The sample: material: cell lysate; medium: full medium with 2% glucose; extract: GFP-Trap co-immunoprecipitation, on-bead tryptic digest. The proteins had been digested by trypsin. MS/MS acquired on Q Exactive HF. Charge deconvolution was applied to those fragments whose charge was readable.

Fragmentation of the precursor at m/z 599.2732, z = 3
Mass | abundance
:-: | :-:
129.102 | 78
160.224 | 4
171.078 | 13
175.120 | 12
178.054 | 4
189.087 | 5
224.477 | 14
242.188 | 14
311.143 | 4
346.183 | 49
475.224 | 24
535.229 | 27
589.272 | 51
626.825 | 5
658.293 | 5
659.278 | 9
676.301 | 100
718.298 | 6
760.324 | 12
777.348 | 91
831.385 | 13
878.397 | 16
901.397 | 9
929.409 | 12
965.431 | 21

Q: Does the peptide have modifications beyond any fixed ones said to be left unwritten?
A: No, nothing to report.

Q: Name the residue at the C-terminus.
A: Arginine [R].

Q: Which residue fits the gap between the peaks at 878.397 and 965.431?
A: The gap amounts to 87.034; the matching residue is serine (S) at residue mass 87.032.

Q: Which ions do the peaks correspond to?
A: 171.078 -> internal-ST-H2O | 175.120 -> y1 | 189.087 -> internal-ST | 242.188 -> b2 | 346.183 -> y3 | 475.224 -> y4 | 589.272 -> y5 | 658.293 -> y6-H2O | 659.278 -> y6-NH3 | 676.301 -> y6 | 760.324 -> y7-NH3 | 777.348 -> y7 | 831.385 -> b8 | 878.397 -> y8 | 901.397 -> b9-NH3 | 965.431 -> y9

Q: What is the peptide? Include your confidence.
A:
* IKSDSNGESTTSNEGNR [98%]

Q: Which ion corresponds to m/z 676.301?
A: The signal at m/z 676.301 is annotated y6: the last 6 residues (SNEGNR), charge 1+.

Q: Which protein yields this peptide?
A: Protein SPA2 (SPA2, P23201, Saccharomyces cerevisiae), residues 521 to 537.